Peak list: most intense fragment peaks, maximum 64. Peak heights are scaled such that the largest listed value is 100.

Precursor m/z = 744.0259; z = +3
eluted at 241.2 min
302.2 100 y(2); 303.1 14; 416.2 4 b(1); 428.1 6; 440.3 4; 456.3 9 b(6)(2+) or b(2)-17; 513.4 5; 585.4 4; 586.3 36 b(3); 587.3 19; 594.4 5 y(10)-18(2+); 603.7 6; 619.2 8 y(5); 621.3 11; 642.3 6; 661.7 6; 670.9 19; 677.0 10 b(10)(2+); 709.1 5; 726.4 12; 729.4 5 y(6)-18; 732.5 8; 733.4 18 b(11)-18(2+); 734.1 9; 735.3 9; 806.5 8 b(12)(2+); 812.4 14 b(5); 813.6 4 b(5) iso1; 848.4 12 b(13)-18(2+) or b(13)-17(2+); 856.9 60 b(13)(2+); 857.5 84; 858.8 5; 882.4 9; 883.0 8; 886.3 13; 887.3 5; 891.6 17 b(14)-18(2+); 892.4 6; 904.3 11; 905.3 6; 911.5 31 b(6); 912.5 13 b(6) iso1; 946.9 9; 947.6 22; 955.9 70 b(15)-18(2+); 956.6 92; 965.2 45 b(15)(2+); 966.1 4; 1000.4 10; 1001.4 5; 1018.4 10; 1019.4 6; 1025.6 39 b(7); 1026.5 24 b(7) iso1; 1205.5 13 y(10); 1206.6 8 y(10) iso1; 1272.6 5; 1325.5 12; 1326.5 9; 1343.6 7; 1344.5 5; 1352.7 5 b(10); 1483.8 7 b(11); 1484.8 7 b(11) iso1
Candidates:
#1 (+229.16)-WGLPEVNPETMQTSEPW: confident
Modifications: a TMT 6/10/11-plex tag on the N-terminus
Molecular formula: C98[13C]4H149N22[15N]O31S
Calculated monoisotopic mass: 2229.0615 Da
Mass error: -2.5 ppm
Intensity explained: 54%
Backbone bonds with an ion: 10 of 16
Protein match: Dihydropyrimidine dehydrogenase [NADP(+)] (Dpyd, O89000)
Location: 459-475
Cleavage: one end was not made by the enzyme

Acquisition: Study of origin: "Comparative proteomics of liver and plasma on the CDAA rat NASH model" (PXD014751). Biological source: Rattus norvegicus. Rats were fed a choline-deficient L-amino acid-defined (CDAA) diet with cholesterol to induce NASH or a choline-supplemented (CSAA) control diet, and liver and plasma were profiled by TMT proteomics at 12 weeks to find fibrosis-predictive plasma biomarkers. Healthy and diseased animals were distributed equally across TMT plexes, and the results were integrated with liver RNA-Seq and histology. enzyme=trypsin. Data were collected with CID fragmentation on Orbitrap Fusion Lumos. Low-resolution MS/MS; allow 0.5 m/z on fragment masses.